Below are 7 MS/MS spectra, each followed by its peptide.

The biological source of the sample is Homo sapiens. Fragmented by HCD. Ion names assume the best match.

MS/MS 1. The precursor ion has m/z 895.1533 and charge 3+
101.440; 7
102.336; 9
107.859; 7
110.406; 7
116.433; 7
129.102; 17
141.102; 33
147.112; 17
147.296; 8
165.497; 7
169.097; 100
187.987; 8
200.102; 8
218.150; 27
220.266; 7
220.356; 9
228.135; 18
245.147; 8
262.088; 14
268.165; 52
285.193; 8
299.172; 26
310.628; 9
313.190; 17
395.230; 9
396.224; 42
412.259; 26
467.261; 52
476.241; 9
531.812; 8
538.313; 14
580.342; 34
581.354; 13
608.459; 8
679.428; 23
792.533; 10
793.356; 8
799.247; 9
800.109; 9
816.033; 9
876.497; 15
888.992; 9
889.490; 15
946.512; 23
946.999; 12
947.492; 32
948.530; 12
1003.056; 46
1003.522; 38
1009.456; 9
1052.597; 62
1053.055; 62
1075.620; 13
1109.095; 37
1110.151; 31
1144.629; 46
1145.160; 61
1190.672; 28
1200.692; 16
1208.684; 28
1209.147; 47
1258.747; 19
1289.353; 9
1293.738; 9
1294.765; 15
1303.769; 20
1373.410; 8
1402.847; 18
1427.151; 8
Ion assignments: y1 +K at 147.11, y2 +A at 218.15, y21 2+ at 1109.10, b2 +PA at 169.10, b3 +V at 268.17, b4 +Q at 396.22, b5 +A at 467.26, b6 +I at 580.34, y1-H2O at 129.10, a2 at 141.10, int. AVQ at 299.17
Candidate peptides: {"PAVQAIVLDTASDVLDKASSLIEEAK": "90%"}
Precursor error: +2.0 ppm | From protein: Talin-1 (TLN1, Q9Y490) | Location: 1145-1170 | Precursor neutral mass: 2682.438 Da

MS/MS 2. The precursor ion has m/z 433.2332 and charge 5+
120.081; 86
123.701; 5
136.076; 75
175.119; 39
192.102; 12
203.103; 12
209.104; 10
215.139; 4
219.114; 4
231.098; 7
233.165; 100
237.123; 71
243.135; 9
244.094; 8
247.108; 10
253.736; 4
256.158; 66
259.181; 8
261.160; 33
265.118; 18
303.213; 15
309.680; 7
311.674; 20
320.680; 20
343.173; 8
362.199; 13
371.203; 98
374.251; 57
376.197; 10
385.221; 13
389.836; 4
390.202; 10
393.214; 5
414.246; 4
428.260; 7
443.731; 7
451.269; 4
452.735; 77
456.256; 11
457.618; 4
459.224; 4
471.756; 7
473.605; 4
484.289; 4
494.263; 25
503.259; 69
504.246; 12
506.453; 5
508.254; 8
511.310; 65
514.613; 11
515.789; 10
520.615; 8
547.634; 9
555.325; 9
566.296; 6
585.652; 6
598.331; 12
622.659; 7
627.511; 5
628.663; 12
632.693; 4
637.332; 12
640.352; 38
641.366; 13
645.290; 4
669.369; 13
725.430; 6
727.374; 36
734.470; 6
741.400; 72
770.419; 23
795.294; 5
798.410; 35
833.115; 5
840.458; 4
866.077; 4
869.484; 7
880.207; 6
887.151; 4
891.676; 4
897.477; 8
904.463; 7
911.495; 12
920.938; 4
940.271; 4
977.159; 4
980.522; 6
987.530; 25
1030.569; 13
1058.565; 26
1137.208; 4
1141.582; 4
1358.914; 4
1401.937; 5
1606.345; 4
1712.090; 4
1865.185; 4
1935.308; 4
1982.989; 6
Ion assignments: y1 +R at 175.12, y2 +K at 303.21, y3 +A at 374.25, y4 +H at 511.31, y4 2+ at 256.16, y5 +E at 640.35, y5 2+ at 320.68, y6 +T at 741.40, y6 2+ at 371.20, y7 +Y at 904.46, y7 2+ at 452.74, y8 2+ +T at 503.26, y13 3+ at 520.62, b2 +FL at 261.16, b3 +E at 390.20, b4 +N at 504.25, b8 at 987.53, b8 2+ at 494.26, b9 +A at 1058.57, y5-H2O 2+ at 311.67, y6-H2O 2+ at 362.20, y7-H2O 2+ at 443.73, a2 at 233.17, a9 at 1030.57, int. TE-CO at 203.10, int. HA at 209.10, int. LE-CO at 215.14, int. TE at 231.10, int. TY-CO at 237.12, int. LE at 243.14, int. EN at 244.09, int. TY-H2O at 247.11, int. TY at 265.12, int. RDA at 343.17, int. IRD at 385.22, int. IRDA at 456.26, int. VIRD at 484.29, immonium F at 120.08, immonium Y at 136.08
Candidate peptides: {"FLENVIRDAVTYTEHAKR": "99%"}
Precursor error: +0.7 ppm | From protein: Histone H4 (H4C1, P62805) | Location: 62-79 | Precursor neutral mass: 2161.130 Da

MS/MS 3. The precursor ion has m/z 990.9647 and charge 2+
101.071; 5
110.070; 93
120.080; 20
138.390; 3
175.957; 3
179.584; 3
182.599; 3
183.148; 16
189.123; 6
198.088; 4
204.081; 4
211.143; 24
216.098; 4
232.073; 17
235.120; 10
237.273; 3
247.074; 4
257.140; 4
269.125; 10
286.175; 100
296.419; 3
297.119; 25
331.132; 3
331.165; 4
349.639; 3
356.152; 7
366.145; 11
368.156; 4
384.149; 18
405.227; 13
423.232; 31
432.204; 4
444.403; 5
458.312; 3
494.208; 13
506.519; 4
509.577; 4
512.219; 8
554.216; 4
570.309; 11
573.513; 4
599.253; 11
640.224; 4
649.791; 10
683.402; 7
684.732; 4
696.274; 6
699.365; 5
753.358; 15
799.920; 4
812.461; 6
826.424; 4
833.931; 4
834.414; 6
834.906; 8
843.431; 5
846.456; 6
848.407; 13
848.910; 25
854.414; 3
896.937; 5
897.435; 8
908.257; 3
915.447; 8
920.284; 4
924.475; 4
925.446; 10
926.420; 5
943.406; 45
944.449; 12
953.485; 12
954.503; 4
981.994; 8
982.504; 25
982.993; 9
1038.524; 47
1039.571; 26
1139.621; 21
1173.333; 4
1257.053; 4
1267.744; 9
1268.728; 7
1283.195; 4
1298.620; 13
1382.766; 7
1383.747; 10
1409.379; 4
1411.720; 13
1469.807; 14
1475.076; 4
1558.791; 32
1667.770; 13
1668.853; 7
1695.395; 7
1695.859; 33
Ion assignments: y2 +LG at 189.12, y3 +P at 286.18, y4 +H at 423.23, y5 +F at 570.31, y9 at 1038.52, b4 at 297.12, b5 +S at 384.15, b6 +Q at 512.22, b7 +S at 599.25, b10 +DKT at 943.41, b13 2+ +PEE at 649.79, y4-H2O at 405.23, y15-NH3 at 1667.77, y15-NH3 2+ at 834.41, b5-H2O at 366.15, b6-H2O at 494.21, b18-H2O 2+ at 944.45, a3 at 198.09, a4 at 269.13, int. PL-CO at 183.15, int. PL at 211.14, int. SQ at 216.10, int. HP at 235.12, int. PEELFH at 753.36, immonium Q at 101.07, immonium H at 110.07, immonium F at 120.08
Candidate peptides: {"[Gln->pyro-Glu]-QGGASQSDKTPEELFHPLG": "99%"}
Precursor error: -3.9 ppm | From protein: Solute carrier family 2, facilitated glucose transporter member 1 (SLC2A1, P11166) | Location: 469-487 | Precursor neutral mass: 1979.915 Da

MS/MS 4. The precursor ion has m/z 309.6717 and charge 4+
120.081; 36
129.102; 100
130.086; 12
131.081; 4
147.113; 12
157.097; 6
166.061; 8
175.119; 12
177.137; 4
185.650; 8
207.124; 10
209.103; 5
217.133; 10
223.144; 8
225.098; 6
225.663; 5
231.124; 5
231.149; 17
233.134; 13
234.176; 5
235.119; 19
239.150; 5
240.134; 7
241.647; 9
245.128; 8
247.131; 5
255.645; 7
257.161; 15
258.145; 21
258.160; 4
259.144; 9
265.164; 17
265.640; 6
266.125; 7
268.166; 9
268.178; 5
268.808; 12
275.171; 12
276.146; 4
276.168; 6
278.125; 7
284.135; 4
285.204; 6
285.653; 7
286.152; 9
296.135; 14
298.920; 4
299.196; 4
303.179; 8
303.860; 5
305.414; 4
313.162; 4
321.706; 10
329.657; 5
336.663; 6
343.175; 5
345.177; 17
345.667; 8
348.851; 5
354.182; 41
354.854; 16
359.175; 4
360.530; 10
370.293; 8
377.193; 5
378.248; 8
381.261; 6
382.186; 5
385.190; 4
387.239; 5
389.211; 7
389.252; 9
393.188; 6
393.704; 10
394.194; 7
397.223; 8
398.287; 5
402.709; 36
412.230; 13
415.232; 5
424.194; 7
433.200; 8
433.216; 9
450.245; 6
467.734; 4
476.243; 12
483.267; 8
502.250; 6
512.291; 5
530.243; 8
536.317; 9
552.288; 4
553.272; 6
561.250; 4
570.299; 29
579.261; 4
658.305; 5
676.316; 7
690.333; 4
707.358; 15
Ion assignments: y1 +K at 147.11, y2 +Q at 275.17, y3 +H at 412.23, y4 +A at 483.27, y5 +S at 570.30, y5 2+ at 285.65, y6 +H at 707.36, y6 2+ at 354.18, y7 2+ +P at 402.71, y7 3+ at 268.81, y8 2+ +F at 476.24, y9 3+ +K at 360.53, b1 +[Carbamyl]-L at 157.10, b4 2+ +KFP at 265.16, y1-NH3 at 130.09, y2-H2O at 257.16, y2-NH3 at 258.15, y5-H2O at 552.29, y5-NH3 at 553.27, y6-NH3 at 690.33, y6-H2O 2+ at 345.18, y6-NH3 2+ at 345.67, y7-H2O 2+ at 393.70, y7-NH3 2+ at 394.19, y8-NH3 2+ at 467.73, b2-NH3 at 268.17, b3-NH3 at 415.23, b4-NH3 at 512.29, a1 at 129.10, precursor-NH3 4+ at 305.41, int. PH-CO at 207.12, int. AH at 209.10, int. FP-CO at 217.13, int. HS at 225.10, int. PH at 235.12, int. FP at 245.13, int. HQ at 266.13, int. KF at 276.17, int. HSA-H2O at 278.13, int. HSA at 296.14, int. FPH at 382.19, int. PHSA at 393.19, int. SAHQ at 424.19, int. PHSAH at 530.24, int. PHSAHQ at 658.31, immonium F at 120.08
Candidate peptides: {"[Carbamyl]-LKFPHSAHQK": "99%"}
Precursor error: +0.5 ppm | From protein: Large ribosomal subunit protein eL14 (RPL14, P50914) | Location: 62-71 | Precursor neutral mass: 1234.658 Da

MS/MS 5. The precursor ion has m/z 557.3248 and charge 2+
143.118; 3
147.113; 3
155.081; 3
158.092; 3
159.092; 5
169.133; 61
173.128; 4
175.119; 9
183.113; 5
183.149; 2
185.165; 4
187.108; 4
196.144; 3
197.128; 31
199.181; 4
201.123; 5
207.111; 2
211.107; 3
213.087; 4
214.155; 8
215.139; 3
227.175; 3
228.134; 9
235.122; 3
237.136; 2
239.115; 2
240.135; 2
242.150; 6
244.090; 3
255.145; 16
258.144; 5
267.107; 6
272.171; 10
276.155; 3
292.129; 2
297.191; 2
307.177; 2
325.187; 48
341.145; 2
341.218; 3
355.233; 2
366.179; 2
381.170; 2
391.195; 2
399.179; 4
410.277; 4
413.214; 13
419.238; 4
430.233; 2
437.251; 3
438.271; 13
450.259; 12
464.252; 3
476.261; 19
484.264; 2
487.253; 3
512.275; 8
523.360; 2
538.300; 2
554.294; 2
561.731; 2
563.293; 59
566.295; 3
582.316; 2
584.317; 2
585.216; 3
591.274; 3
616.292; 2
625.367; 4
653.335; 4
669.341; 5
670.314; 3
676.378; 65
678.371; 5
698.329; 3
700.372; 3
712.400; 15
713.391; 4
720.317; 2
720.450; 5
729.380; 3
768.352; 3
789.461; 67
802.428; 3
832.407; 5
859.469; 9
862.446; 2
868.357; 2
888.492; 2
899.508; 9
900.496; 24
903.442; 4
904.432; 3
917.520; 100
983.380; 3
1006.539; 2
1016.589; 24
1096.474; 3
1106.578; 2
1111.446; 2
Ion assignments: y1 +R at 175.12, y2 +P at 272.17, y3 +F at 419.24, y4 +G at 476.26, y5 +S at 563.29, y6 +L at 676.38, y7 +L at 789.46, y8 +Q at 917.52, y9 +V at 1016.59, b2 +PV at 197.13, b3 +Q at 325.19, b4 +L at 438.27, y1-NH3 at 158.09, y2-NH3 at 255.15, y8-H2O at 899.51, y8-NH3 at 900.50, y8-H2O 2+ at 450.26, b3-H2O at 307.18, a2 at 169.13, a3 at 297.19, a4 at 410.28, int. LS-CO at 173.13, int. LS-H2O at 183.11, int. LL-CO at 199.18, int. LS at 201.12, int. QL-CO at 214.16, int. LL at 227.18, int. VQ at 228.13, int. LSG-H2O at 240.14, int. QL at 242.15, int. LSG at 258.14, int. SGF at 292.13, int. VQL at 341.22, int. QLL at 355.23
Candidate peptides: {"PVQLLSGFPR": "99%"}
Precursor error: +0.7 ppm | From protein: UBX domain-containing protein 1 (UBXN1, Q04323) | Location: 257-266 | Precursor neutral mass: 1112.635 Da

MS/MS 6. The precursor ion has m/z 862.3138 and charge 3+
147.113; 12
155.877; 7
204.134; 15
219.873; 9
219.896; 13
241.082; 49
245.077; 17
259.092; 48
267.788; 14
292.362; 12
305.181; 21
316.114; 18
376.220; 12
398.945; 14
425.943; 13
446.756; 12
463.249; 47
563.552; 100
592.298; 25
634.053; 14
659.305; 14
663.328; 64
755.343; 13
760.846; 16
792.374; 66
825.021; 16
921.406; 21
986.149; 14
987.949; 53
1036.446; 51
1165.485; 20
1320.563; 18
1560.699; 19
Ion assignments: y1 +K at 147.11, y2 +G at 204.13, y3 +T at 305.18, y4 +A at 376.22, y5 +S at 463.25, y6 +E at 592.30, y7 +A at 663.33, y8 +E at 792.37, y9 +E at 921.41, y10 +D at 1036.45, y11 +E at 1165.49, b2 +EE at 259.09, b2-H2O at 241.08, int. ED at 245.08, int. EEG at 316.11
Candidate peptides: {"EEEEGDGEEEDGDEDEEAESATGK": "99%"}
Precursor error: -0.8 ppm | From protein: Prothymosin alpha (PTMA, P06454) | Location: 66-89 | Precursor neutral mass: 2583.920 Da

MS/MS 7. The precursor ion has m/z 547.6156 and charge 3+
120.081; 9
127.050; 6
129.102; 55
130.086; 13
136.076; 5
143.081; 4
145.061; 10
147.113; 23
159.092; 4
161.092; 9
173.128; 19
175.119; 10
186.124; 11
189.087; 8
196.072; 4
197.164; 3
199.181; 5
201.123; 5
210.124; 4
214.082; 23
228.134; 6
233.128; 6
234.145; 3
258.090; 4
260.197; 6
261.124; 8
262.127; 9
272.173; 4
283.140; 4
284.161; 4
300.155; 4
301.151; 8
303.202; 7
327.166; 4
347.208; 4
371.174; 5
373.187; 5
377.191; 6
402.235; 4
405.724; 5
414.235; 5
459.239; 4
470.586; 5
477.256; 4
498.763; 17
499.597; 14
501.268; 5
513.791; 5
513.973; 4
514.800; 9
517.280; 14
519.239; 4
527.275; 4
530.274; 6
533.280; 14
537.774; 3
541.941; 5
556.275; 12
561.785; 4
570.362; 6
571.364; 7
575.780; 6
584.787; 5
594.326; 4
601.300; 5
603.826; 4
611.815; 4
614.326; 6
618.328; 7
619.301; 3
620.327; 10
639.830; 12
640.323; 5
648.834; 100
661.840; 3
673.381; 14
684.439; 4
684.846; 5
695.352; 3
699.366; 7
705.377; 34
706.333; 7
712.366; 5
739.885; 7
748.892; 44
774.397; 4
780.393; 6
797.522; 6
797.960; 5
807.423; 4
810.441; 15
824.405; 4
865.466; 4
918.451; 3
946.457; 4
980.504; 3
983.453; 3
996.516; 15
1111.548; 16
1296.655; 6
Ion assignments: y1 +K at 147.11, y2 +L at 260.20, y4 +PC[Carbamidomethyl] at 517.28, y5 +R at 673.38, y6 +H at 810.44, y6 2+ at 405.72, y7 +W at 996.52, y7 2+ at 498.76, y8 +D at 1111.55, y8 2+ at 556.28, y9 2+ +K at 620.33, y10 +G at 1296.66, y10 2+ at 648.83, y11 2+ +L at 705.38, y11 3+ at 470.59, y12 2+ +S at 748.89, y12 3+ at 499.60, b1 +[Carbamyl]-T at 145.06, y1-H2O at 129.10, y1-NH3 at 130.09, y9-NH3 2+ at 611.82, y10-H2O 2+ at 639.83, y10-NH3 2+ at 640.32, y12-H2O 2+ at 739.89, b2-H2O at 214.08, b3-H2O at 327.17, precursor-NH3 3+ at 541.94, int. SL-CO at 173.13, int. GK at 186.12, int. SL at 201.12, int. PC[Carbamidomethyl] at 258.09, int. GKD at 301.15, int. PC[Carbamidomethyl]L at 371.17, int. LGKD at 414.24, int. RPC[Carbamidomethyl]L at 527.28, immonium W at 159.09
Candidate peptides: {"[Carbamyl]-TSLGKDWHRPC[Carbamidomethyl]LK": "99%"}
Precursor error: -0.2 ppm | From protein: Cysteine-rich protein 1 (CRIP1, P50238) | Location: 18-30 | Precursor neutral mass: 1639.825 Da